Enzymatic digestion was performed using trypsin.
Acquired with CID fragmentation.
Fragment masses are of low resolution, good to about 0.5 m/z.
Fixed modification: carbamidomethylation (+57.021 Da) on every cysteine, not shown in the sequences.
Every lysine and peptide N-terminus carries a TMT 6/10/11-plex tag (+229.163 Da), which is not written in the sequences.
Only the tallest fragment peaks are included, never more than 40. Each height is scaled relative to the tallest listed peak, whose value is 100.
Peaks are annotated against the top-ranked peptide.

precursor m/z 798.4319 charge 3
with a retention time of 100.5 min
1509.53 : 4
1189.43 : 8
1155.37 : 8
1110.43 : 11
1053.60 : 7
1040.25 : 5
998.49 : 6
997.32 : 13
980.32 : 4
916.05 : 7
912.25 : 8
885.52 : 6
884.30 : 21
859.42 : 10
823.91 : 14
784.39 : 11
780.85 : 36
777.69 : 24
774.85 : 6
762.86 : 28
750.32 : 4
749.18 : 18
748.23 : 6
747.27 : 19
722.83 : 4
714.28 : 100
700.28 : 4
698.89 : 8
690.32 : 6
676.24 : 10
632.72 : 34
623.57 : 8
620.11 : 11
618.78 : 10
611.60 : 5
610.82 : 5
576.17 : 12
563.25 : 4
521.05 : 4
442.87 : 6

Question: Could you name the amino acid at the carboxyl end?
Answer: R = arginine.

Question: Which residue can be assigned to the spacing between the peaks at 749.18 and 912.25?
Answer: Subtraction gives 163.07, which matches the residue mass of tyrosine (Y) (163.06).

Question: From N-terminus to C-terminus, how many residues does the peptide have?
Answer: The peptide has 17 residues.

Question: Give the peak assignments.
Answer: 884.30: y7+, 747.27: y6+, 749.18: b4+, 823.91: b11++, 997.32: y8+, 620.11: b3+, 1110.43: y9+ or b16++, 859.42: b12++, 676.24: y5+, 1155.37: b7+, 698.89: b9++, 912.25: b5+, 916.05: b13++, 1053.60: b15++, 998.49: y8+ M+1, 748.23: y6+ M+1, 1040.25: b6+, 563.25: y4+, 1509.53: b10+, 750.32: b4+ M+1, 521.05: b2+

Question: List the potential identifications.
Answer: QYVEYQDQILHALQFIR (high)

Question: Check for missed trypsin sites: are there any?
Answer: None.

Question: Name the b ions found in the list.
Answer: b2, b3, b4, b5, b6, b7, b9, b10, b11, b12, b13 and b15.

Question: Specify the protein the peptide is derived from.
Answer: Ectopic P granules protein 5 homolog (Epg5, Q80TA9), residues 2525 to 2541.